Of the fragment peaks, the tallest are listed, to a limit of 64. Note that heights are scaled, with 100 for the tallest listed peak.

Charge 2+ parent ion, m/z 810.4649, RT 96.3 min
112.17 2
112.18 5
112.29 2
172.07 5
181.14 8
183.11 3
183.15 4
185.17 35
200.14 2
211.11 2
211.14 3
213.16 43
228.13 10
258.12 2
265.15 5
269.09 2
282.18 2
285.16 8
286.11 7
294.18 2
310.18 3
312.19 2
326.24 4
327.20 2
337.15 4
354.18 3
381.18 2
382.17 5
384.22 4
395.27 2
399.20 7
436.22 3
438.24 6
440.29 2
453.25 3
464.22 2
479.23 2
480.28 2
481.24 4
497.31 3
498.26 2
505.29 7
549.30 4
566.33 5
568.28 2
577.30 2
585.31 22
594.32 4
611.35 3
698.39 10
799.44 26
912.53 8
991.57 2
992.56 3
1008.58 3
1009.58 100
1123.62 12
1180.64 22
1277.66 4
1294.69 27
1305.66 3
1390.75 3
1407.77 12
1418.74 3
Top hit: LVINGNPITIFQER(+6.02) - 0.99
PTMs: a heavy SILAC label on R14 | Elemental formula: C67[13C]6H120N20O21 | Calculated monoisotopic mass: 1618.9138 Da | Mass error: +0.9 ppm | Share of listed intensity explained: 85% | From protein: Glyceraldehyde-3-phosphate dehydrogenase (GAPDH, P04406) | Residues: 67-80 | Taxon: Homo sapiens | Observed mass: 1618.915 Da | Residues whose order the peaks leave open: L1-V2
Peak identities:
172.07 → int. NG
181.14 → y1
183.15 → int. PI-CO
185.17 → a2
200.14 → int. IN-CO
211.14 → int. PI
213.16 → b2
228.13 → int. IN
285.16 → int. ING
286.11 → int. NGN
294.18 → int. PIT-H2O
310.18 → y2
312.19 → int. PIT
326.24 → b3
327.20 → int. VIN
384.22 → int. VING
399.20 → int. INGN
438.24 → y3
440.29 → b4
480.28 → b5-NH3
497.31 → b5
505.29 → y8++
568.28 → y4-NH3
585.31 → y4
594.32 → b6-NH3
611.35 → b6
698.39 → y5
799.44 → y6
912.53 → y7
991.57 → y8-H2O
992.56 → y8-NH3
1009.58 → y8
1123.62 → y9
1180.64 → y10
1277.66 → y11-NH3
1294.69 → y11
1390.75 → y12-NH3
1407.77 → y12

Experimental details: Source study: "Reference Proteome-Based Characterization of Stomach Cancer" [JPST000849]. Origin (species): Homo sapiens. Sample conditions: strain: SNU-1; material: cells; health: stomach cancer; fraction: fraction 7. Proteolytic enzyme: trypsin. Spectra were acquired by HCD fragmentation; the instrument was Q Exactive.